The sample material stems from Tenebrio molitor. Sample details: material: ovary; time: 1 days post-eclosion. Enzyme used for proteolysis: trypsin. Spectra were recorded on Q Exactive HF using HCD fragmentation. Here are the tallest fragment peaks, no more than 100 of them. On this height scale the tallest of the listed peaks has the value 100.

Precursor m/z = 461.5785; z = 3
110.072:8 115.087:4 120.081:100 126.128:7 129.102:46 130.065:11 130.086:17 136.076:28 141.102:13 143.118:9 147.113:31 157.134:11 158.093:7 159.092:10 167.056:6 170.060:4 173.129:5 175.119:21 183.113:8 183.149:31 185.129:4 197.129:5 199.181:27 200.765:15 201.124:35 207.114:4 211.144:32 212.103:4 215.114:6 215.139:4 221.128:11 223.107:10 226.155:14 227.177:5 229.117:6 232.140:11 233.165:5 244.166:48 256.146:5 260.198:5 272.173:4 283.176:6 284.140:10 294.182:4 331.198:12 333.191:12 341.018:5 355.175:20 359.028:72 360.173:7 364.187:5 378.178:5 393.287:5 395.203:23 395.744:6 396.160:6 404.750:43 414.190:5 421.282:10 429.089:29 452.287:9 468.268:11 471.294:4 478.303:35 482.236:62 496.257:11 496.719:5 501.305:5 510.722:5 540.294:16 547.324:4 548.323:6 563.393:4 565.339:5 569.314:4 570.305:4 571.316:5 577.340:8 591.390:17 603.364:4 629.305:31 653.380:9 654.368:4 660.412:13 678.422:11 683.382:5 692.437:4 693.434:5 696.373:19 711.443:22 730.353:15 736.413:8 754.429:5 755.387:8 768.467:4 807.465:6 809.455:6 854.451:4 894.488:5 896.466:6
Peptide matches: no peptide assigned